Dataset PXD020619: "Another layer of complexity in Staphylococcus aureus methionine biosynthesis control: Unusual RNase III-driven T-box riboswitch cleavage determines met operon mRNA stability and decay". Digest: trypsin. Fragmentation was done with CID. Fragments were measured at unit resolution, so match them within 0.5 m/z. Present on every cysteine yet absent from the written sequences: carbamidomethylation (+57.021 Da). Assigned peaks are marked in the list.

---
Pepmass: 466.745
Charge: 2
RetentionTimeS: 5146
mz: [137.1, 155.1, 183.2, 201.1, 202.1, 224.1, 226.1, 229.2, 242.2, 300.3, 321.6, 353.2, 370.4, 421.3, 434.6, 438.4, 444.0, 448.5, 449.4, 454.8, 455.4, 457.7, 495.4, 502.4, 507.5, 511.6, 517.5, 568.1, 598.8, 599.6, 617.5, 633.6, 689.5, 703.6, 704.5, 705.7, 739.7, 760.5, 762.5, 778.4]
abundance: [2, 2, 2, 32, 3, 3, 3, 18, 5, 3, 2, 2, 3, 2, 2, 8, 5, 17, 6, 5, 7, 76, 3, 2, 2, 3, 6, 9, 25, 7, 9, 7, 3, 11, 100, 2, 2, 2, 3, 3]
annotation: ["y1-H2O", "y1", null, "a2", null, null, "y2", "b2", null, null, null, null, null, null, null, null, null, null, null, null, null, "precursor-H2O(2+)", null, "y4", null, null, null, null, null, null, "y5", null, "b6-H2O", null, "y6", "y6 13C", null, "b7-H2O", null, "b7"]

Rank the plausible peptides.
DLSDYIAK[Label:13C(6)15N(2)]
Estimated confidence: high, 99%
Other possibilities: none

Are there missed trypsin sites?
Missed cleavages: none.